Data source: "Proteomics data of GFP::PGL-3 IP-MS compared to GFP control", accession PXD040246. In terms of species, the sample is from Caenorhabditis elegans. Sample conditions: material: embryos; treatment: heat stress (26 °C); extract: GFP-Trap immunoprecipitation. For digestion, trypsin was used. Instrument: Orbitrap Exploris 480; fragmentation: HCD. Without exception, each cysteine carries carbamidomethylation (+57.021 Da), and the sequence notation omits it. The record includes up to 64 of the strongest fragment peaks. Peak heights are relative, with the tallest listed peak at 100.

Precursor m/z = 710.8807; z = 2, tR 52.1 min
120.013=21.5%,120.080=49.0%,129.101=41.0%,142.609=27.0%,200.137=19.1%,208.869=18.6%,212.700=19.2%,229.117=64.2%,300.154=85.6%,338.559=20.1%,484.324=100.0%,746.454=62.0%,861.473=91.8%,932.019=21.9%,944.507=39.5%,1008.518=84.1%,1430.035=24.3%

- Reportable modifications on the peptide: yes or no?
  Modified: yes (oxidation on M5).

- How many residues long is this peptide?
  12 residues long.

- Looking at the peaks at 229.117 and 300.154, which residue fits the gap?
  The peaks are 71.037 apart, matching alanine (A) with residue mass 71.037.

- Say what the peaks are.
  - 484.324: y4+
- 746.454: y6+ +YV
- 861.473: y7+ +D
- 1008.518: y8+ +M(ox)
- 229.117: b2+ +LD
- 300.154: b3+ +A

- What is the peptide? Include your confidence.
  LDALM(ox)DYVPVIR
P(correct): 99%